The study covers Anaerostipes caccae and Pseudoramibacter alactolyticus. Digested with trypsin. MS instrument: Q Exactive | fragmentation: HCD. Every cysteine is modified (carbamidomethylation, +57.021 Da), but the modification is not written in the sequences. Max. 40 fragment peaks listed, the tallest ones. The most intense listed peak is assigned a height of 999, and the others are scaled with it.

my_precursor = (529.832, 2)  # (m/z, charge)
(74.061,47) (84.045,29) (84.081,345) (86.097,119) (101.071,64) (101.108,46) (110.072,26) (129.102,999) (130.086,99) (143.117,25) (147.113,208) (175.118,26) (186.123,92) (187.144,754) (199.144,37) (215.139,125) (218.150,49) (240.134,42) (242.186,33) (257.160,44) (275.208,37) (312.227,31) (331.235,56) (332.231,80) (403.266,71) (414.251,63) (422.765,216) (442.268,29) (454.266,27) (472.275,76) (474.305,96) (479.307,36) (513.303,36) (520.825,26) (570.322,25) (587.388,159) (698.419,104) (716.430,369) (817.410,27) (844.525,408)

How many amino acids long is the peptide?
Length: 10 residues.

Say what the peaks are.
y1 147.113
y2 275.208
y3 332.231
y4 403.266
y5 474.305
y6 587.388
y7 716.430
y8 844.525
y8^2 422.765
y9^2 479.307
b2 215.139
b4 472.275
y1-H2O 129.102
y1-NH3 130.086
y7-H2O 698.419
y8-NH3^2 414.251
b4-H2O 454.266
a1 74.061
a2 187.144
prec-H2O^2 520.825
int GK 186.123
int LK 242.186
int AGK 257.160
int KELA 442.268
imm(E-H2O) 84.045
imm(K-NH3) 84.081
imm(L/I) 86.097
imm(K) 101.108

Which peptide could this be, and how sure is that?
TLKELAAGKK
Estimated confidence: high, 99%